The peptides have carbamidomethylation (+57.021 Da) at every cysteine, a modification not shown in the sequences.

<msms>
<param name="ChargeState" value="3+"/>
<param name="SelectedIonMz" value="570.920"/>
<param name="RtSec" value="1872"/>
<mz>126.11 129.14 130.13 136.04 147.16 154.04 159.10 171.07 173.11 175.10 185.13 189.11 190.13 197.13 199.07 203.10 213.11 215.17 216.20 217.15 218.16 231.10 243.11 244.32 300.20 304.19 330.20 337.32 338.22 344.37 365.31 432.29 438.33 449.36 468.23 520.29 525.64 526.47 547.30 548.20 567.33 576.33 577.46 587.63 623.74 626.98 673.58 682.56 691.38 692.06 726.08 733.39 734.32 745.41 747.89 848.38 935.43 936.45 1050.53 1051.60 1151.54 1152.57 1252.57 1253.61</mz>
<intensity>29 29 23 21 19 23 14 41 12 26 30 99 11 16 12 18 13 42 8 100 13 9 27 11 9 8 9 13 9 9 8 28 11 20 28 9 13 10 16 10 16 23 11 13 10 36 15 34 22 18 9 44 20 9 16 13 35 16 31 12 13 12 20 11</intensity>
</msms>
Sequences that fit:
  SEIETTDSDWDREK	confident
PTMs: none
Monoisotopic mass: 1709.7380 Da
Cleavages seen: 11 of 13
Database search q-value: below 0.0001
Protein: Chaperonin GroEL 1 (groEL1, A0QSS4)
Location: 349-362
Order not fixed by the main ion series: S1-E2, R12-E13
Ion assignments: 129.14 is y1-H2O | 147.16 is y1 | 159.10 is imm(W) | 189.11 is a2 | 199.07 is b2-H2O | 217.15 is b2 | 330.20 is b3 | 432.29 is y3 | 468.23 is y7^2+ | 525.64 is y8^2+ | 547.30 is y4 | 576.33 is y9^2+ | 626.98 is y10^2+ | 682.56 is y11-H2O^2+ | 691.38 is y11^2+ | 733.39 is y5 | 734.32 is y5 isotope | 747.89 is y12^2+ | 848.38 is y6 | 935.43 is y7 | 936.45 is y7 isotope | 1050.53 is y8 | 1051.60 is y8 isotope | 1151.54 is y9 | 1152.57 is y9 isotope | 1252.57 is y10 | 1253.61 is y10 isotope

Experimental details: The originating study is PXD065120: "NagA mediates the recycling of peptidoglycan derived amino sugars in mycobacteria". This sample is of Mycolicibacterium smegmatis origin. Conditions of this sample: material: whole cells; medium: Middlebrook 7H9; time: mid-exponential phase (OD600 0.8); genotype: wild type. The proteins underwent trypsin digestion. Instrument = Orbitrap Fusion. Fragment m/z values are accurate only to about 0.5.